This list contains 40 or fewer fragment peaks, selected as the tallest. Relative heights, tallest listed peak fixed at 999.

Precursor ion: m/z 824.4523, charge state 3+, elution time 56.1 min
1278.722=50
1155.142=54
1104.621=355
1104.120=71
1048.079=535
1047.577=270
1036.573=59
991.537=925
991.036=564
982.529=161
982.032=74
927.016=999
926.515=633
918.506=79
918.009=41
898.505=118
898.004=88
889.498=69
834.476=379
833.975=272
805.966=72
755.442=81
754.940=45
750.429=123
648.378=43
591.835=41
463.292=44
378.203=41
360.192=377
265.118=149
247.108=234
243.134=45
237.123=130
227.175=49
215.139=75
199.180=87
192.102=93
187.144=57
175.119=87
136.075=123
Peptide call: YTLLEGQGTTLLQFRPFLAFR [probable]
PTMs: none
Elemental formula: C117H179N29O30
Calculated monoisotopic mass: 2470.3373 Da
Precursor mass error: -0.9 ppm
Cleavages seen: 9 of 20
Measured neutral mass: 2470.335 Da
Residues whose order the peaks leave open: Y1-T2, G8-T9, T10-R15, P16-F20
Fragment matches: 136.075 is imm. Y, 175.119 is y1, 187.144 is int(TL-CO), 199.180 is int(LL-CO), 215.139 is int(TL), 227.175 is int(LL), 237.123 is a2, 243.134 is int(LE), 247.108 is b2-H2O, 265.118 is b2, 360.192 is b3-H2O, 378.203 is b3, 750.429 is y6, 754.940 is y12^2, 755.442 is y12^2 iso1, 833.975 is y14^2, 834.476 is y14^2 iso1, 889.498 is y7-NH3, 898.004 is y15^2, 898.505 is y15^2 iso1, 918.009 is y16-NH3^2, 918.506 is y16-NH3^2 iso1, 926.515 is y16^2, 927.016 is y16^2 iso1, 982.032 is y17-H2O^2, 982.529 is y17-NH3^2, 991.036 is y17^2, 991.537 is y17^2 iso1, 1036.573 is y8-NH3, 1047.577 is y18^2, 1048.079 is y18^2 iso1, 1104.120 is y19^2

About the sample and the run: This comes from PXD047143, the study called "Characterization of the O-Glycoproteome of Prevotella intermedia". The sample derives from Prevotella intermedia ATCC 25611 = DSM 20706. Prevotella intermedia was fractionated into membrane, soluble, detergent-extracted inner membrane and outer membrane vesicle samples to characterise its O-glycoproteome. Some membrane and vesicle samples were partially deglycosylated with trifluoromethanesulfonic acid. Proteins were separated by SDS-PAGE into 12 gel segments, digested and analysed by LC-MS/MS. Sample conditions: strain: ATCC 25611. Digestion of the proteins employed trypsin. The instrument in this experiment was Orbitrap Fusion Lumos.